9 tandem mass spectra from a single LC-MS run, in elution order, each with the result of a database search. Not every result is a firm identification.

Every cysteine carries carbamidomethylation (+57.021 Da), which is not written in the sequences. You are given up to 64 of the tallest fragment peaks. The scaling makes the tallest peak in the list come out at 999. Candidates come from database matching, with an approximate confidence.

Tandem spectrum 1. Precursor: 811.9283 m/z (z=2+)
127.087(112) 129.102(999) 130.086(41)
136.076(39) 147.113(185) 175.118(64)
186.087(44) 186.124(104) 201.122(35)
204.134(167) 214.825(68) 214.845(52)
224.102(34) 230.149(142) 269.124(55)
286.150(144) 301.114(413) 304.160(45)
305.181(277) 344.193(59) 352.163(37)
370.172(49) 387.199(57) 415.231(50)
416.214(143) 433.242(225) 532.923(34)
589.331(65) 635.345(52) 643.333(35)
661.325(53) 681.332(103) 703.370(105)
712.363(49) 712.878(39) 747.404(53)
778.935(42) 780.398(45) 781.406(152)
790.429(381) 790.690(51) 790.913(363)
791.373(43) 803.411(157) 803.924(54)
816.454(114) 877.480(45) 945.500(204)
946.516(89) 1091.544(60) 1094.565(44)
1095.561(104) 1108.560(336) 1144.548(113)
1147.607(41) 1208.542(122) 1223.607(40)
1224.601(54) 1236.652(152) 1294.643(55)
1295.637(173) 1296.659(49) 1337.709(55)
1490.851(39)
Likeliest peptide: GGK(+43.01)TKYELNGVQTGK
Conf.: 70%
Not ruled out: (+43.01)-GGKTKYELNGVQTGK (prob. 20%)
From protein: Cystatin domain-containing protein (DPMN_051146, A0A9D4CI23)
Observed mass: 1621.842 Da
Annotation (best match):
147.113 → y1
204.134 → y2
305.181 → y3
433.242 → y4
589.331 → y6
703.370 → y7
816.454 → y8
945.500 → y9
1108.560 → y10
1236.652 → y11
1337.709 → y12
286.150 → b3
387.199 → b4
1091.544 → b10
129.102 → y1-H2O
130.086 → y1-NH3
186.124 → y2-H2O
415.231 → y4-H2O
416.214 → y4-NH3
269.124 → b3-NH3
370.172 → b4-NH3
661.325 → b6-NH3
803.411 → precursor-NH3 2+
136.076 → Y immonium

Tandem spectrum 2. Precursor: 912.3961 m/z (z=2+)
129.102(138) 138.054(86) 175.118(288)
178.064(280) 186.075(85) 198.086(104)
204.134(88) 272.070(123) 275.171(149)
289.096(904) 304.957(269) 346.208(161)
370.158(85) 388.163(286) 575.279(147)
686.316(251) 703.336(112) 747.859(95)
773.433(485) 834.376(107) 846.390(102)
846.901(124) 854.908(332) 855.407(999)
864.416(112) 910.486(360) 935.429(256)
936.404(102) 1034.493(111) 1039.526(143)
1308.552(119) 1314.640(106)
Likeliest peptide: CQVQNCVTMQNN(+0.98)AAGK
Conf.: 80%
Not ruled out: CQVQNCVTMQN(+0.98)NAAGK (prob. 15%)
From protein: Sushi domain-containing protein (DPMN_100300, A0A9D4LH93)
Observed mass: 1822.778 Da
Annotation (best match):
204.134 → y2
275.171 → y3
346.208 → y4
575.279 → y6
703.336 → y7
834.376 → y8
935.429 → y9
1034.493 → y10
289.096 → b2
388.163 → b3
129.102 → y1-H2O
272.070 → b2-NH3
370.158 → b3-H2O

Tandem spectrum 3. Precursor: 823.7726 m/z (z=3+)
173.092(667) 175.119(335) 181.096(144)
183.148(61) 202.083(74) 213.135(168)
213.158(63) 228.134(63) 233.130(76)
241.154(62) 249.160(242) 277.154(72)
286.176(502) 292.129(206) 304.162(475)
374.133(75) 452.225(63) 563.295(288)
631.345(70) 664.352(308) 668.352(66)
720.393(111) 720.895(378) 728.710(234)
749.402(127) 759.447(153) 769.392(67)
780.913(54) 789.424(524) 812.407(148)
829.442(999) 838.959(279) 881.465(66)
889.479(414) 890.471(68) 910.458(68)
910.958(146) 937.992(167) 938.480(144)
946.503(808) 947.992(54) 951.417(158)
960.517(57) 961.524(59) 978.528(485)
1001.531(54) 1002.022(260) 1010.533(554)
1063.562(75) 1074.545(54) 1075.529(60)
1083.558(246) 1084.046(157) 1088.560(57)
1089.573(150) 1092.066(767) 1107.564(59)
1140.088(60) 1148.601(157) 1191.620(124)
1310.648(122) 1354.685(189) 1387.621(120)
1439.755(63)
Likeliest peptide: TAIYQNTVHLGAVRDPTVVEER selected as M+1
Conf.: 99%
Monoisotopic mass: 2467.2819 Da
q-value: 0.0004
From protein: Eukaryotic translation initiation factor 3 subunit B (DPMN_035275, A0A9D4M701)
Observed mass: 2468.296 Da (M+1 peak)
Residues the ladder does not order: T1-A2, G11-D15, P16-T17, V18-E20
Annotation:
175.119 → y1
304.162 → y2
631.345 → y5
829.442 → y7
664.352 → y12 2+
720.895 → y13 2+
789.424 → y14 2+
838.959 → y15 2+
889.479 → y16 2+
946.503 → y17 2+
1010.533 → y18 2+
1092.066 → y19 2+
1148.601 → y20 2+
173.092 → b2
286.176 → b3
780.913 → y14-NH3 2+
937.992 → y17-NH3 2+
1001.531 → y18-H2O 2+
1002.022 → y18-NH3 2+
1140.088 → y20-NH3 2+
228.134 → int. GAV
249.160 → int. IY-CO
277.154 → int. IY
292.129 → int. YQ
452.225 → int. NTVH

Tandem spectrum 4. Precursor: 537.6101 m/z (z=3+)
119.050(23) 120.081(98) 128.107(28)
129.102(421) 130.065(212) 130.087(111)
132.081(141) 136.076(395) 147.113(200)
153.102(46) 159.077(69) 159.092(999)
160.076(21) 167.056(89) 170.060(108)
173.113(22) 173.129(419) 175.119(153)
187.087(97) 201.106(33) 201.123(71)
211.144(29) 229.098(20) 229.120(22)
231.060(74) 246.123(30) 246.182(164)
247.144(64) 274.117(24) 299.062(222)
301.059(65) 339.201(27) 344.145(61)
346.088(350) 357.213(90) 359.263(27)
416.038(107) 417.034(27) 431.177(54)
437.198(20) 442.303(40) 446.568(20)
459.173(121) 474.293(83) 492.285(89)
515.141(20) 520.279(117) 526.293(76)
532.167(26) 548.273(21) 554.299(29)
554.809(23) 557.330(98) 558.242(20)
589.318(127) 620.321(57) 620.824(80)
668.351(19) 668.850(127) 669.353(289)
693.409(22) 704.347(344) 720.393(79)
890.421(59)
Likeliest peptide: SIKLDYWDDDLVK selected as M+1
Conf.: 99%
Monoisotopic mass: 1608.8035 Da
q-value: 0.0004
From protein: Uncharacterized protein (DPMN_026635, A0A9D4LRI0)
Observed mass: 1609.808 Da (M+1 peak)
Residues the ladder does not order: S1-I2, K3-L4
Annotation:
147.113 → y1
246.182 → y2
359.263 → y3
474.293 → y4
589.318 → y5
704.347 → y6
890.421 → y7
201.123 → b2
442.303 → b4
557.330 → b5
720.393 → b6
129.102 → y1-H2O
130.087 → y1-NH3
173.129 → a2
229.120 → int. LD
231.060 → int. DD
344.145 → int. DDL
346.088 → int. DDD
357.213 → int. KLD
459.173 → int. DDDL
520.279 → int. KLDY
532.167 → int. WDDD
136.076 → Y immonium
159.092 → W immonium

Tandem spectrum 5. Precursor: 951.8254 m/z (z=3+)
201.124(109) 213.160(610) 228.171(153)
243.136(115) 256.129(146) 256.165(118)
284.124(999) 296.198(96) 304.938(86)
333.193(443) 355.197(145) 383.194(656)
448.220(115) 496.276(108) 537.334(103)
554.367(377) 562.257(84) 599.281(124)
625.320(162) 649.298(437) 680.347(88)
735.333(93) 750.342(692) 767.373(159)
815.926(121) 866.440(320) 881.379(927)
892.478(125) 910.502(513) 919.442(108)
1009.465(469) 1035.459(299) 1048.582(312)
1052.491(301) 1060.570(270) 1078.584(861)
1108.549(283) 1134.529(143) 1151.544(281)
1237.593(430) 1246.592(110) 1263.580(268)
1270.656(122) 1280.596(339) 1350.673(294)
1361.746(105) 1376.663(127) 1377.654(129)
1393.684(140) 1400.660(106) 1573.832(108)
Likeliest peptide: VIVKNPDGSPAPGEVIEVK(+43.01)MTSNDWK
Conf.: 90%
Monoisotopic mass: 2852.4378 Da
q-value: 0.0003
From protein: Alpha-2-macroglobulin (DPMN_107739, A0A9D4K7I7)
Observed mass: 2852.454 Da
Residues the ladder does not order: V1-I2, V3-N5, P6-S9, P10-A11, P12-V15, W25-K26
Annotation:
333.193 → y2
448.220 → y3
562.257 → y4
649.298 → y5
750.342 → y6
881.379 → y7
1052.491 → y8
1151.544 → y9
1280.596 → y10
1393.684 → y11
213.160 → b2
554.367 → b5
910.502 → b9
1078.584 → b11
1035.459 → y8-NH3
1134.529 → y9-NH3
1263.580 → y10-NH3
1376.663 → y11-NH3
537.334 → b5-NH3
892.478 → b9-H2O
1060.570 → b11-H2O
228.171 → int. VK
243.136 → int. IE
256.129 → int. SPA
284.124 → int. PGE
383.194 → int. PGEV
496.276 → int. PGEVI
625.320 → int. PGEVIE
1377.654 → y11-NH3 iso1

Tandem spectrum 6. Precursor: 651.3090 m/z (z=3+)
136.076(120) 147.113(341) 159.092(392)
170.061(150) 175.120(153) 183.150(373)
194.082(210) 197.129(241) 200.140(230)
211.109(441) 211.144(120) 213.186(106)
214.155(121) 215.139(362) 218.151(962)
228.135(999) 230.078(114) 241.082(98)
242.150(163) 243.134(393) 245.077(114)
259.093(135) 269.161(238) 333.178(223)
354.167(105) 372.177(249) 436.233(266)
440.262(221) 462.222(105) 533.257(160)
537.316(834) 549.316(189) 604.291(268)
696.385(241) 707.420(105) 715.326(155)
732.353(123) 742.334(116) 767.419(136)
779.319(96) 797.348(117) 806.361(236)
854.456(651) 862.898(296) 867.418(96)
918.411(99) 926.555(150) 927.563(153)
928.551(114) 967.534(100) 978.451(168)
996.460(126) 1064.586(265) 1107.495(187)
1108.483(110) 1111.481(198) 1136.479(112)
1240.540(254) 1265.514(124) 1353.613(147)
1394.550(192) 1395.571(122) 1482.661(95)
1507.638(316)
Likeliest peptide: VQIEELEDELQAAEDAK with a sodium ion in place of a proton (+21.982 Da) (unlocalised)
Conf.: 90%
From protein: Myosin motor domain-containing protein (DPMN_026642, A0A9D4RDQ0)
Observed mass: 1950.905 Da
Annotation:
147.113 → y1
218.151 → y2
333.178 → y3
462.222 → y4
533.257 → y5
604.291 → y6
732.353 → y7
1111.481 → y10
1240.540 → y11
1353.613 → y12
1482.661 → y13
806.361 → y14 2+
862.898 → y15 2+
228.135 → b2
978.451 → b8
1107.495 → b9
715.326 → y7-NH3
797.348 → y14-H2O 2+
918.411 → y16-NH3 2+
211.109 → b2-NH3
200.140 → a2
354.167 → int. IEE-H2O
372.177 → int. IEE

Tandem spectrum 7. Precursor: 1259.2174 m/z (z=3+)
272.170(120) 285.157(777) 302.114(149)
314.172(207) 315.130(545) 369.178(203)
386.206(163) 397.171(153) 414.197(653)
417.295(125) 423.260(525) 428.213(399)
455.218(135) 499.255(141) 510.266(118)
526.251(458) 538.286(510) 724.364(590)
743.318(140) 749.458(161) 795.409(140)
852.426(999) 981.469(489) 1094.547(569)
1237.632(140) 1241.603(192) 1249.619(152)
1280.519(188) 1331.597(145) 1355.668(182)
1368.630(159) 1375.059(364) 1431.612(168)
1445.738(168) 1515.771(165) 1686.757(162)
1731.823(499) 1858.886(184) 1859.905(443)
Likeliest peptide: VNAELAAEDLTACCHTCGN(+0.98)GCNGGFLEGAWDYLK selected as M+1
Conf.: 60%
Not ruled out: VNAELAAEDLTACCHTCGNGCNGGFLEGAWDYLK selected as M+2 (prob. 20%); VNAELAAEDLTACCHTCGNGCN(+0.98)GGFLEGAWDYLK selected as M+1 (prob. 10%)
From protein: Cathepsin B-like cysteine proteinase (DPMN_021154, A0A9D4SAV5)
Observed mass: 3774.630 Da (M+1 peak)
Annotation (best match):
423.260 → y3
538.286 → y4
724.364 → y5
795.409 → y6
852.426 → y7
981.469 → y8
1094.547 → y9
1241.603 → y10
1355.668 → y12
1686.757 → y15
1375.059 → y24 2+
1431.612 → y25 2+
285.157 → b3
414.197 → b4
397.171 → b4-NH3
510.266 → b5-NH3
386.206 → a4
302.114 → int. WD
314.172 → int. AEL
315.130 → int. NAE
428.213 → int. NAEL

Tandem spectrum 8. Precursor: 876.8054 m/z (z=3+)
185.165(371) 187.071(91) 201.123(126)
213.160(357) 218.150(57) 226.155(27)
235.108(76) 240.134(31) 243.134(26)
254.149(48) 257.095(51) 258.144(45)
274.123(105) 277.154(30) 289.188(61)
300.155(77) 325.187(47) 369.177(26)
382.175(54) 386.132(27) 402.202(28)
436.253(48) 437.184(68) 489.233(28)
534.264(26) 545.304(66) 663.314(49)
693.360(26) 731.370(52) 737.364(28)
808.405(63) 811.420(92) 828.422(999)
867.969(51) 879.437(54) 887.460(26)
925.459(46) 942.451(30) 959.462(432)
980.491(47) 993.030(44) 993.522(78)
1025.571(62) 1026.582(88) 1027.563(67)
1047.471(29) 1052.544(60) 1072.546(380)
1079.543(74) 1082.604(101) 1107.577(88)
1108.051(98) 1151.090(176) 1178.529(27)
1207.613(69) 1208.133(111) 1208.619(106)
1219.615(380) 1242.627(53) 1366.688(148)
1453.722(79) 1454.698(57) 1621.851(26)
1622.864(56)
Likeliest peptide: LVISGGDSYINSVLRPYVEQFAAK selected as M+2
Conf.: 98%
Monoisotopic mass: 2625.3803 Da
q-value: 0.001
From protein: Phosphofurin acidic cluster sorting protein 2 (DPMN_088448, A0A9D4QWE5)
Observed mass: 2627.394 Da (M+2 peak)
Residues the ladder does not order: L1-V2, G5-D7, S8-Y9, N11-L14, P16-V18, E19-Q20, A23-K24
Annotation:
218.150 → y2
289.188 → y3
436.253 → y4
693.360 → y6
1052.544 → y9
1208.619 → y10
1621.851 → y14
867.969 → y15 2+
993.030 → y17 2+
1107.577 → y20 2+
1151.090 → y21 2+
1207.613 → y22 2+
213.160 → b2
201.123 → y2-NH3
185.165 → a2
240.134 → int. ISG-H2O
258.144 → int. ISG
489.233 → int. PYVE
1622.864 → y14 iso1

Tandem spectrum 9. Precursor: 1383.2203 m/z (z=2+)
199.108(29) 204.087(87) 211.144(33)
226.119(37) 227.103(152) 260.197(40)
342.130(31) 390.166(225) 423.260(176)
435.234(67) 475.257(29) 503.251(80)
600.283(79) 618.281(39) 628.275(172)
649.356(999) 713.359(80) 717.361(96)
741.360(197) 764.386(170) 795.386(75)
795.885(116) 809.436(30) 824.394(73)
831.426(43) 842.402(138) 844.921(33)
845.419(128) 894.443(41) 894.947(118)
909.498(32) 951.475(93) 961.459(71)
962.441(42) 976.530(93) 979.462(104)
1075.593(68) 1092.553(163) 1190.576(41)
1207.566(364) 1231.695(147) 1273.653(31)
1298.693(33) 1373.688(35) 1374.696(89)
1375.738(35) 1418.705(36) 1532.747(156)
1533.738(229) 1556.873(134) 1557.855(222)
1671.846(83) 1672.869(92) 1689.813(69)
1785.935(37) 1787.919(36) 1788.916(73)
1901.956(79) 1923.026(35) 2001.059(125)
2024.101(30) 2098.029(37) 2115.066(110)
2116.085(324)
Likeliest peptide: DFIDHLTHIDPIDGVVLVDPEYLK selected as M+2
Conf.: 99%
Monoisotopic mass: 2762.4167 Da
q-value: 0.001
From protein: Arrestin C-terminal-like domain-containing protein (DPMN_134151, A0A9D4FWQ1)
Observed mass: 2764.426 Da (M+2 peak)
Residues the ladder does not order: D1-H5, P11-D13, L17-V18, P20-E21, L23-K24
Annotation:
260.197 → y2
423.260 → y3
649.356 → y5
764.386 → y6
976.530 → y8
1075.593 → y9
1231.695 → y11
1556.873 → y14
628.275 → b5
741.360 → b6
842.402 → b7
979.462 → b8
1092.553 → b9
1207.566 → b10
1532.747 → b13
795.386 → b14 2+
844.921 → b15 2+
1787.919 → b16
894.443 → b16 2+
2115.066 → b19
824.394 → b7-H2O
961.459 → b8-H2O
600.283 → a5
713.359 → a6
951.475 → a8
1373.688 → precursor-NH3 2+
199.108 → int. PE-CO
211.144 → int. PI
227.103 → int. PE
342.130 → int. DPE
390.166 → int. PEY
503.251 → int. PEYL
795.885 → b14 2+ iso1
845.419 → b15 2+ iso1
894.947 → b16 2+ iso1
1533.738 → b13 iso1
1788.916 → b16 iso1
2116.085 → b19 iso1

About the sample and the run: The sample analysed here came from Dreissena polymorpha. Proteins were subjected to digestion with trypsin. Instrument: Q Exactive.